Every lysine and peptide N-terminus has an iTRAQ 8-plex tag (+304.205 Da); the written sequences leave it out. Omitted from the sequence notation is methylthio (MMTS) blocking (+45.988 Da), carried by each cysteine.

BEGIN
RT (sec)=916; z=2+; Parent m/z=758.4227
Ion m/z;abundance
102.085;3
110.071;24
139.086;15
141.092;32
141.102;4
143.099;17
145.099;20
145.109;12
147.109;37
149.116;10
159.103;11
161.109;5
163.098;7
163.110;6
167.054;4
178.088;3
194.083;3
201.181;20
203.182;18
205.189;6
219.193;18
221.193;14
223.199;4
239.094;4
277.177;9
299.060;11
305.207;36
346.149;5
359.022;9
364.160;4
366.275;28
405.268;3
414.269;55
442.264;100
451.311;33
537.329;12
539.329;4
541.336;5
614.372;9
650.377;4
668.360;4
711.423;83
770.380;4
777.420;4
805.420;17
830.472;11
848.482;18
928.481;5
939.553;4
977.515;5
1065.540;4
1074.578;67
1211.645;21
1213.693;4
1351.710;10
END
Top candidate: HPEHPYK
Probability: 0.99
Also possible: none
Formula: C56[13C]14H106N18[15N]2O17; Bonds covered: 6 of 6
Ions assigned: y1+ = 451.311 | y2+ = 614.372 | y3+ = 711.423 | y4+ = 848.482 | y5+ = 977.515 | y6+ = 1074.578 | b1+ = 442.264 | b2+ = 539.329 | b3+ = 668.360 | b4+ = 805.420 | b6+ = 1065.540 | y4-H2O+ = 830.472 | a1+ = 414.269 | a4+ = 777.420 | int. PEH-H2O = 346.149 | int. PEH = 364.160 | immonium H = 110.071 | tag ion = 305.207

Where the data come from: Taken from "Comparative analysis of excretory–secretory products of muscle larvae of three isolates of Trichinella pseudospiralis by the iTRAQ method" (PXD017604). Taxon: Trichinella pseudospiralis. The sample: material: excretory-secretory products of muscle larvae; time: muscle larva stage; isolates mixed: USA, Australia, Russia (2 channels each). The digest was prepared with trypsin. Instrument of acquisition: Q Exactive.